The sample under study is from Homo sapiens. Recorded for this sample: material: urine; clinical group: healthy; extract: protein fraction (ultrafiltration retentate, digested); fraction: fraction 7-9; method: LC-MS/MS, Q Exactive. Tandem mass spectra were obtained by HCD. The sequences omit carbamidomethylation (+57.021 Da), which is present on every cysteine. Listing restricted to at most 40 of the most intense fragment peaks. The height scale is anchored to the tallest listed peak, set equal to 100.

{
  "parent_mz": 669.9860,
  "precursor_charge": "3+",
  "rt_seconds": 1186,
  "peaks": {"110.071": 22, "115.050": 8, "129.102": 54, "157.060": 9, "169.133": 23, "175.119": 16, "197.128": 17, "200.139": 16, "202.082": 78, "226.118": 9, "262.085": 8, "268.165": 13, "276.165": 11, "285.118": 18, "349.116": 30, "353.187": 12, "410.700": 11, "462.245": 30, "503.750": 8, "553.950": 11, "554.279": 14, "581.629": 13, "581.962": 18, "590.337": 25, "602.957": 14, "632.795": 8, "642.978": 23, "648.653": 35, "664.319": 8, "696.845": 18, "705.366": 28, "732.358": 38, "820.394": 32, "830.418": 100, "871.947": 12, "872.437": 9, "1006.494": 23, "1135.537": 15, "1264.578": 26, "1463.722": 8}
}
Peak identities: 175.119 (y1), 276.165 (y2), 462.245 (y3), 590.337 (y4), 705.366 (y5), 353.187 (y5++), 820.394 (y6), 410.700 (y6++), 1006.494 (y8), 503.750 (y8++), 1135.537 (y9), 1264.578 (y10), 632.795 (y10++), 696.845 (y11++), 1463.722 (y12), 732.358 (y12++), 830.418 (y14++), 553.950 (y14+++), 602.957 (y15+++), 202.082 (b2), 349.116 (b3), 285.118 (b3-CH4SO), 648.653 (p-CH4SO+++), 169.133 (internal-PV-CO), 197.128 (internal-PV), 200.139 (internal-AK), 262.085 (internal-NM[+15.9949]), 268.165 (internal-PVA), 554.279 (y14+++ isotope)
Best hit: SNM[+15.9949]PVAKEESVDDKWTR
Estimated confidence: 99%
PTMs: oxidation on M3
Elemental formula: C84H134N24O31S
Calculated mass: 2006.9368 Da
Mass error: -0.3 ppm
Bonds covered: 13 of 16
Order not shown by the fragments: S1-N2, P4-V5, S10-V11